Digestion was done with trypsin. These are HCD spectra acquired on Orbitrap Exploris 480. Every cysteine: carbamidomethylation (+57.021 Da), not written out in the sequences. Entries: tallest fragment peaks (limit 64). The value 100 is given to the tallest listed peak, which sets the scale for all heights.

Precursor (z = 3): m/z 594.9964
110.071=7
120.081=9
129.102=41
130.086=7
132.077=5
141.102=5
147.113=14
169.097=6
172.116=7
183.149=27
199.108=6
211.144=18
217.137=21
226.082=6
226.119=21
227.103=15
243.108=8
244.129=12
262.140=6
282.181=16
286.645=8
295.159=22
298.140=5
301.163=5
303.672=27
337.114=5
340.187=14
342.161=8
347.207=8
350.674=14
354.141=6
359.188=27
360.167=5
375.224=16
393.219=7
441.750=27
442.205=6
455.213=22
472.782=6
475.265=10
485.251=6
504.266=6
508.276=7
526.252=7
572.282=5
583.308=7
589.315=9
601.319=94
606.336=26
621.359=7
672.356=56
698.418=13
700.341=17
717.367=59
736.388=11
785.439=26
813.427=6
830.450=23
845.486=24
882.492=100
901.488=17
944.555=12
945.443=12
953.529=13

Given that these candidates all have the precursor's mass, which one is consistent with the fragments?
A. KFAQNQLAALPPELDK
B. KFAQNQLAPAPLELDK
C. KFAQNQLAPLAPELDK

C

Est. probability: 99%
Peak labels: y8 (882.492); y5 (601.319); b6 (717.367); y6 (672.356); y1-18 (129.102); y8(2+) (441.750); b6(2+) (359.188); int. PL-28 (183.149); y7 (785.439); b7 (830.450); b5(2+) (295.159); int. PELD (455.213); int. PL (211.144); b8 (901.488); b6-17 (700.341); int. LAP (282.181); y3 (375.224); int. PE (227.103); y1 (147.113); b6-17(2+) (350.674); int. PEL (340.187); y9 (953.529); y2-18 (244.129); b4 (475.265); Imm-F (120.081); b5 (589.315); int. QN (243.108); b3 (347.207); b5-17(2+) (286.645); y1-17 (130.086); int. PLAPE (508.276); y5-18 (583.308); y7(2+) (393.219); int. PLAPEL (621.359); y2 (262.140); int. PE-28 (199.108); b7-17 (813.427); int. AQNQ (442.205); y4 (504.266); int. AP (169.097); int. APE (298.140); b5-17 (572.282); int. AP-28 (141.102); y5(2+) (301.163)